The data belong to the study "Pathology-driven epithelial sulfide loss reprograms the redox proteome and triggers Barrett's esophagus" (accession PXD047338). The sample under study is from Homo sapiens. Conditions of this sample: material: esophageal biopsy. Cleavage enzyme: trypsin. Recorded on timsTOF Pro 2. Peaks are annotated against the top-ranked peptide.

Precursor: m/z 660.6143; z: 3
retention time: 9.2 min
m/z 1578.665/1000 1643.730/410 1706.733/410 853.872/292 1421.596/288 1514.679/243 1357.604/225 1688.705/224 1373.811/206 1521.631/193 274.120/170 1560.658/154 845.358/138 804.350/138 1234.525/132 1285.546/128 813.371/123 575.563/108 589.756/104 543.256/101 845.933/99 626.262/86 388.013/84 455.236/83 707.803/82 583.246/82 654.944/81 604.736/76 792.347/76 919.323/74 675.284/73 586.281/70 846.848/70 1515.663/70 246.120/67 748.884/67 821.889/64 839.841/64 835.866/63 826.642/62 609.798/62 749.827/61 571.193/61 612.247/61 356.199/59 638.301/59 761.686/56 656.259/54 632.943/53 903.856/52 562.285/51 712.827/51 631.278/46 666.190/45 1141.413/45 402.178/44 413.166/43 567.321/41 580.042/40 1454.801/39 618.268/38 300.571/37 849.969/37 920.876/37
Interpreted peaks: 356.20 (y5^2+) | 1234.53 (y10) | 675.28 (y11^2+) | 1521.63 (y13) | 1578.67 (y14) | 1706.73 (y15) | 853.87 (y15^2+) | 274.12 (b2) | 402.18 (b3) | 631.28 (b6) | 1560.66 (y14-H2O) | 1688.71 (y15-H2O) | 845.36 (y15-NH3^2+) | 246.12 (a2) | 654.94 (parent-NH3^3+)
Sequence: SWQGTADGGM[+15.9949]M[+15.9949]DRDHKR, 90%
PTMs: oxidation on M10 and oxidation on M11
Calculated monoisotopic mass: 1978.8374 Da
Precursor error: -8.2 ppm
Matched intensity: 41%
Bonds covered: 6 of 16
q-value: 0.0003
Organism: Homo sapiens
Order not fixed by the main ion series: S1-W2, T5-A6, G8-D12, R13-R17